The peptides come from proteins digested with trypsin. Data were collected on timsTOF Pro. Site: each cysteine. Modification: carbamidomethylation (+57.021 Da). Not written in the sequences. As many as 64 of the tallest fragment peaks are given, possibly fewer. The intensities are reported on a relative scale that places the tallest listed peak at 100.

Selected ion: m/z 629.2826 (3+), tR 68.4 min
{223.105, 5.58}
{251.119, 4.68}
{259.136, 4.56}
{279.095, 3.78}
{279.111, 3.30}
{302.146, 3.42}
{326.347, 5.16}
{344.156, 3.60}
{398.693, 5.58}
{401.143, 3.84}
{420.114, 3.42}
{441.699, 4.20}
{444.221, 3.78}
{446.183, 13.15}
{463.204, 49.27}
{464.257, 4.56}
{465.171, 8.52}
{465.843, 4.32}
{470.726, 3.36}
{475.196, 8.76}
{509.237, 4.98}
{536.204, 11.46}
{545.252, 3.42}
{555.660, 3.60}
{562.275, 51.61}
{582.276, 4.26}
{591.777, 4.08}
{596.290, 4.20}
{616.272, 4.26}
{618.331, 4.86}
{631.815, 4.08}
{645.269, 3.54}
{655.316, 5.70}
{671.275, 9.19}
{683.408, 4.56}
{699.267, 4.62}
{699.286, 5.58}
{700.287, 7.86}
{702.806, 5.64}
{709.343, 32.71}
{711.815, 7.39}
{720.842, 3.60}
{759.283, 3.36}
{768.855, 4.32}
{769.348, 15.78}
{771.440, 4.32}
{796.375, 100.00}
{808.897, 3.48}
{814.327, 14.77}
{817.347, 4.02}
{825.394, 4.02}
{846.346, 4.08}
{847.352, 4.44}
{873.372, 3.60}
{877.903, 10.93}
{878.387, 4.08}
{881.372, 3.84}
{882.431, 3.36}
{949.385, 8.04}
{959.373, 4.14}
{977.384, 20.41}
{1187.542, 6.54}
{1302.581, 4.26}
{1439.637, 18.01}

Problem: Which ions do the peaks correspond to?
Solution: y3 +CQR = 463.20, y4 +V = 562.28, y5 +F = 709.34, y6 +S = 796.38, y6^2 = 398.69, y9 +DYL = 1187.54, y10 +D = 1302.58, y11 +H = 1439.64, y12^2 +P = 768.86, y14^2 +FA = 877.90, b2 +MF = 279.11, b6 = 699.29, b7 +D = 814.33, b8 +Y = 977.38, y3-17 = 446.18, y4-17 = 545.25, y11-17^2 = 711.82, b8-18 = 959.37, b14-18^2 = 847.35, a2 = 251.12, a8 = 949.39, int DY = 279.10, int PHDD = 465.17

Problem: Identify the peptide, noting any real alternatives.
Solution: MFAPHDDYLSFVCQR
Assignment confidence: confident, 99%